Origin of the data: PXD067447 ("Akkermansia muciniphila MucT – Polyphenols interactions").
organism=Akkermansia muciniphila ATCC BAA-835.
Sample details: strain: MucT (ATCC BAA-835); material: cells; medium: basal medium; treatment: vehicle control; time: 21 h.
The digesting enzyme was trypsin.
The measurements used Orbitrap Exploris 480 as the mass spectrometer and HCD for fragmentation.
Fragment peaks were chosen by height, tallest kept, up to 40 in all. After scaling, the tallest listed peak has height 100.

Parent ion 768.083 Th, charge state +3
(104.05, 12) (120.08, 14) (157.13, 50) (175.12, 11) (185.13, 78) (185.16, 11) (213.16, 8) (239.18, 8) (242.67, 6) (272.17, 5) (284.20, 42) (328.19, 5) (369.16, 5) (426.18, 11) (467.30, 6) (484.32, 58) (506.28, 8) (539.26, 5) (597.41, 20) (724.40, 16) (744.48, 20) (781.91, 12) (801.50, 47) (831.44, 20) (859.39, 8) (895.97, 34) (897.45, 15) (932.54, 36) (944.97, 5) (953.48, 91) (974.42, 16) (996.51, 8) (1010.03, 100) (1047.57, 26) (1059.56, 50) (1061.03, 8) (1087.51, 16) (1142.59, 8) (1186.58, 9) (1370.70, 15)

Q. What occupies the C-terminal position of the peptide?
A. R, arginine.

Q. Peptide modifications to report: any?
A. None to report.

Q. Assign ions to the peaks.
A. 175.12 is y1, 484.32 is y4, 242.67 is y4++, 597.41 is y5, 744.48 is y6, 801.50 is y7, 932.54 is y8, 1047.57 is y9, 724.40 is y12++, 781.91 is y13++, 831.44 is y14++, 895.97 is y15++, 953.48 is y16++, 1010.03 is y17++, 1059.56 is y18++, 185.13 is b2, 284.20 is b3, 506.28 is b9++, 1142.59 is b10, 1370.70 is b12, 467.30 is y4-NH3, 944.97 is y16-NH3++, 157.13 is a2, 213.16 is internal-LV, 328.19 is internal-VLD, 104.05 is M immonium, 120.08 is F immonium

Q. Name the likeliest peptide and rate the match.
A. ALVLDEVDRMLDMGFLPIVR, probability 0.99